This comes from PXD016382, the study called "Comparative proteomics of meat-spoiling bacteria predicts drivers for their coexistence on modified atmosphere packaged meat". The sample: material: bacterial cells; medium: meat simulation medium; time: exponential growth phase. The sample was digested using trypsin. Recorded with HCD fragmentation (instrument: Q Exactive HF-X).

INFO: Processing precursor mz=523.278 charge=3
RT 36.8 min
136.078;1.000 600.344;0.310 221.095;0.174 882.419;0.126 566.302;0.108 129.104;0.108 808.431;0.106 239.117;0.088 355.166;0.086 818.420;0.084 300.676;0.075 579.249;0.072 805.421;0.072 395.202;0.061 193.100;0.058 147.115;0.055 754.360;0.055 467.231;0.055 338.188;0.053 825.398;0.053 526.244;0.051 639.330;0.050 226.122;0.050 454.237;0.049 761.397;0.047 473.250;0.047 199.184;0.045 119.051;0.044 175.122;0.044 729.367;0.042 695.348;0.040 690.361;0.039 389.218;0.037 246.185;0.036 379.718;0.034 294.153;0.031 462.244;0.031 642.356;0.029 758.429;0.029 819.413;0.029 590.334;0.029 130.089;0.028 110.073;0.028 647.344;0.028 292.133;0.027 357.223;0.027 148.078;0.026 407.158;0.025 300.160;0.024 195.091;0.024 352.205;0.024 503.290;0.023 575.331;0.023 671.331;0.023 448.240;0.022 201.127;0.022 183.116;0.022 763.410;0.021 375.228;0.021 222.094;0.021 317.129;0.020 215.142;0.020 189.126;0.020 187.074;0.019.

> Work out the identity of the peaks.
129.104	y1-H2O
130.089	y1-NH3
136.078	immonium Y
147.115	y1
199.184	a2
226.122	internal PQ
246.185	y2
300.676	y5²⁺
355.166	internal PQE
375.228	y3
454.237	internal PQEV
503.290	y4
600.344	y5
642.356	b6
671.331	y11²⁺
763.410	y6
805.421	b7

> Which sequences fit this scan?
ILKDGDYYPQEVK
Probability: 99%
Other possibilities: nothing close
Looks chimeric with: YGADLMTM(+15.99)K, 2+, precursor 523.25. Ions: b2 221.095, b3 292.133, y2 294.153, y3 395.202, y4 526.244, y5 639.330, y6 754.360, y7 825.398, y8 882.419